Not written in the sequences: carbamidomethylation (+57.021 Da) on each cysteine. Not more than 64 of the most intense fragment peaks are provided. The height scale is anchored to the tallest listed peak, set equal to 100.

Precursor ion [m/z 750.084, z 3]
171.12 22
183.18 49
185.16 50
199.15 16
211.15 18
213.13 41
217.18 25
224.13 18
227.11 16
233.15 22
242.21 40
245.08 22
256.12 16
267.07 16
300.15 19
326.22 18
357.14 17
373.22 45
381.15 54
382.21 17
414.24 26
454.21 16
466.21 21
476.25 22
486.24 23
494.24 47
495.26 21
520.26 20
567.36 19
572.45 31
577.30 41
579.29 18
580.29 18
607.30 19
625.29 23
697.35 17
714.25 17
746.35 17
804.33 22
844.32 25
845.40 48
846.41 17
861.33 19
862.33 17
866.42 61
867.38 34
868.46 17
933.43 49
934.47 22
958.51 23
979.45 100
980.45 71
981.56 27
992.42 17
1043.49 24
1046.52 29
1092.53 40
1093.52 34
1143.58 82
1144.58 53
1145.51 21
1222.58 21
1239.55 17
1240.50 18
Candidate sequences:
1. VLLYGLGEIFPIENIYSATK(+8) - 0.99
Elemental formula: C101[13C]6H166N20[15N]2O30 | Calculated mass: 2247.2282 Da | Explained intensity: 30% | Bonds covered: 11 of 19 | Protein's organism: Homo sapiens | Measured neutral mass: 2247.230 Da
Matched peaks: 1143.58 y10, 1144.58 y10 isotope, 185.16 a2, 933.43 y8, 845.40 b8, 213.13 b2, 577.30 y5, 572.45 y10²⁺, 1046.52 y9, 414.24 y4, 958.51 b9, 804.33 y7, 934.47 y8 isotope, 326.22 b3, 846.41 b8 isotope, 256.12 y2

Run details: The sample material stems from Homo sapiens. Acquired on Orbitrap Fusion. Fragment tolerance: 0.5 m/z.